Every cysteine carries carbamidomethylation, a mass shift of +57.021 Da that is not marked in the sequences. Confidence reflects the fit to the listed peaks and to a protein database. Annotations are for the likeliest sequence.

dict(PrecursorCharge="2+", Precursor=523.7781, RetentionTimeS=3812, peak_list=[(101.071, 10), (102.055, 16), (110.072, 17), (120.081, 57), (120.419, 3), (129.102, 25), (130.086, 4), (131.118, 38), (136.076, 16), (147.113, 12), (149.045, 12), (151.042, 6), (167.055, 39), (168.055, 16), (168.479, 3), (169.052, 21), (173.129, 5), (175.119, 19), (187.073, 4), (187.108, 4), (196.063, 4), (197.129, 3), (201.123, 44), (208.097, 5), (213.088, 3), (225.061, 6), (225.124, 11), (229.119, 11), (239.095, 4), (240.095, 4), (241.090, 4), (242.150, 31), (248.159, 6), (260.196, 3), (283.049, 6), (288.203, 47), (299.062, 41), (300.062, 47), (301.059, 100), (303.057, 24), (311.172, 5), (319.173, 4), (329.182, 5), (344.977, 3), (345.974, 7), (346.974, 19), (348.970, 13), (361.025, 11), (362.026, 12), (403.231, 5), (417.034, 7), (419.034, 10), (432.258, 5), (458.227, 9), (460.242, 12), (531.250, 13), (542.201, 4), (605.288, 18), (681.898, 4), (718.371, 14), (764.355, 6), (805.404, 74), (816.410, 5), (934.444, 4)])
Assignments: y_1 175.119, y_2 288.203, y_3 403.231, y_5 605.288, y_6 718.371, y_7 805.404, b_2 242.150, b_3 329.182, y_8-18^2 458.227, b_2-17 225.124, b_3-18 311.172, imm. Q 101.071
Leading candidate: LQSLSDDLR
Confidence in the match: 0.99
Modified residues: none; Precursor error: +1.2 ppm; Explained intensity: 25%; Source protein: Leucine-rich repeat-containing protein 40 (Lrrc40, Q9CRC8); Location: 94-102; Species: Mus musculus; Measured neutral mass: 1045.542 Da

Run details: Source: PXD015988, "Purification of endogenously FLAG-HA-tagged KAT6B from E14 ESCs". Organism: Mus musculus. Endogenous KAT6B was tagged at its N-terminus with FLAG-HA by CRISPR editing in mouse E14 embryonic stem cells, and KAT6B with its associated proteins was purified from nuclear extract by anti-FLAG affinity purification to identify interaction partners. Three replicate purifications were analysed. Conditions of this sample: strain: E14 embryonic stem cells; material: nuclear extract; genotype: endogenous N-terminal FLAG-HA-tagged Kat6b; treatment: FLAG affinity purification, bait KAT6B; extract: anti-FLAG pull-down eluate, in-gel trypsin digest. Digested with trypsin. Acquisition details: instrument Orbitrap Fusion Lumos, fragmentation HCD.